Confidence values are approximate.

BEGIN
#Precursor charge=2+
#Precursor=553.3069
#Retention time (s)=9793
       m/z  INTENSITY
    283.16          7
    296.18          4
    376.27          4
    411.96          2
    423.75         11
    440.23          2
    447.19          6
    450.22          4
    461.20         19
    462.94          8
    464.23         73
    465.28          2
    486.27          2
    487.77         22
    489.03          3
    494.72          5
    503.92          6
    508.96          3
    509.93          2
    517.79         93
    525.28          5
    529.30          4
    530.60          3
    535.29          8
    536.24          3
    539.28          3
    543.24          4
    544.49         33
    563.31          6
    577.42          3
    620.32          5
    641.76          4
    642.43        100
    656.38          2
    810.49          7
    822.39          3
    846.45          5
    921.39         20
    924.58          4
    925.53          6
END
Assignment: (tmt)-EGIIPANY, probability 0.95
Modified residues: a TMT 6/10/11-plex tag on the N-terminus | Formula: C48[13C]4H81N10[15N]O15 | Calculated monoisotopic mass: 1104.6018 Da | Error: -2.3 ppm | Explained intensity: 47% | From protein: Tyrosine-protein kinase CSK (Csk, P32577) | Position in protein: 57-64 | Taxon: Rattus norvegicus | Cleavage: one end was not made by the enzyme | Residues the ladder does not order: E1-I3, P5-A6
Peak labels: {"y2+": 296.18, "y4-NH3+": 447.19, "y4+": 464.23, "y4+ iso1": 465.28, "b3+": 529.30, "precursor-H2O++": 544.49, "y5+": 577.42, "b4+": 642.43, "b6+": 810.49, "b7+": 924.58}

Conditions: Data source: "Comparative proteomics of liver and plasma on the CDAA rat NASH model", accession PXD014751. Sample from Rattus norvegicus. The sample: strain: Han Wistar (RjHan:WI); time: 12 weeks on diet; diet: CDAA and CSAA animals mixed in one TMT plex. Proteolysis: trypsin. Fragmentation was carried out by CID, with Orbitrap Fusion Lumos as the instrument. Fragments were measured at unit resolution, so match them within 0.5 m/z.